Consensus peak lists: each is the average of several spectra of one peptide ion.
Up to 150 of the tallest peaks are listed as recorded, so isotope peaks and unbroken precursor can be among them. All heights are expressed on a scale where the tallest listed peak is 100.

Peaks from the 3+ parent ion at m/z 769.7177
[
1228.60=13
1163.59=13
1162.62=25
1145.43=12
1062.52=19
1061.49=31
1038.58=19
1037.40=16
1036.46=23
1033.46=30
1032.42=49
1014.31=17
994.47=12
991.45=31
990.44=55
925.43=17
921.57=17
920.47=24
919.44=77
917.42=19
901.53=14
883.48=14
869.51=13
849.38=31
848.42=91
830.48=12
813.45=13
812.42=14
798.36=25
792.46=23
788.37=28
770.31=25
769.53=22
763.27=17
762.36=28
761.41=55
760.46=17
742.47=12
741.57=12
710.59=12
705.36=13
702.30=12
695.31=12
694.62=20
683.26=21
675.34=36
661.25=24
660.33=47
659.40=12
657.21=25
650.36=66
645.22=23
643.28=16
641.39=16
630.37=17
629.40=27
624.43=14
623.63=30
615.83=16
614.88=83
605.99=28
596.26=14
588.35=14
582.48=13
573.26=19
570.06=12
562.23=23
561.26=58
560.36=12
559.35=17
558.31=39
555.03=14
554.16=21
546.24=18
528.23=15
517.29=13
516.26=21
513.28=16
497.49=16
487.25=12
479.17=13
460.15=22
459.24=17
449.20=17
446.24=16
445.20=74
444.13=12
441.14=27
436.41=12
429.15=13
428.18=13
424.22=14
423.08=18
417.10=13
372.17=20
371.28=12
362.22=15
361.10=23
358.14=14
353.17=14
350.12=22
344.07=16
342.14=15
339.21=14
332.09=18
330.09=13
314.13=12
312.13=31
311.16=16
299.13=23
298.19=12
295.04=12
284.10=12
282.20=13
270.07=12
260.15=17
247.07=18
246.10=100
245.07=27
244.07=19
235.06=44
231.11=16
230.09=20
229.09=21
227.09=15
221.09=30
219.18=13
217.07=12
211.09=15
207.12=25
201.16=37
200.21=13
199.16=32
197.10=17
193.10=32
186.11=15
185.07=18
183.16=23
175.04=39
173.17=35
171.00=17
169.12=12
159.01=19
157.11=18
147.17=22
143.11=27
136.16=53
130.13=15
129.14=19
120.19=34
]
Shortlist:
1. M(ox)SPITEIEDITAAASTVTVDAR, firm, 99%
Mods: oxidation on M1
Chemical formula: C96H163N25O38S
Monoisotopic mass: 2306.1312 Da
Bonds covered: 20 of 21
Stretches of unproven order: M1-S2
Fragment ions: y1 = 175.04, y2 = 246.10, y3 = 361.10, y4 = 460.15, y5 = 561.26, y6 = 660.33, y7 = 761.41, y8 = 848.42, y9 = 919.44, y10 = 990.44, y11 = 1061.49, y12 = 1162.62, y15^2+ = 760.46, b2 = 235.06, b3 = 332.09, b4 = 445.20, b5 = 546.24, b6 = 675.34, b7 = 788.37, b8 = 917.42, b9 = 1032.42, b10 = 1145.43, b12^2+ = 659.40, y1-18 = 157.11, y2-17 = 229.09, y3-17 = 344.07, y6-17 = 643.28, b2-18 = 217.07, b5-18 = 528.23, b6-18 = 657.21, b11-18^2+ = 614.88, b12-18^2+ = 650.36, b4 isotope = 446.24, y5 isotope = 562.23, y6 isotope = 661.25, y7 isotope = 762.36, y8 isotope = 849.38, y9 isotope = 920.47, y10 isotope = 991.45, b9 isotope = 1033.46, y11 isotope = 1062.52, y12 isotope = 1163.59

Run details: Organism(s): Zea mays. Method used for fragmentation: HCD. MS2 resolution: low (0.5 m/z tolerance).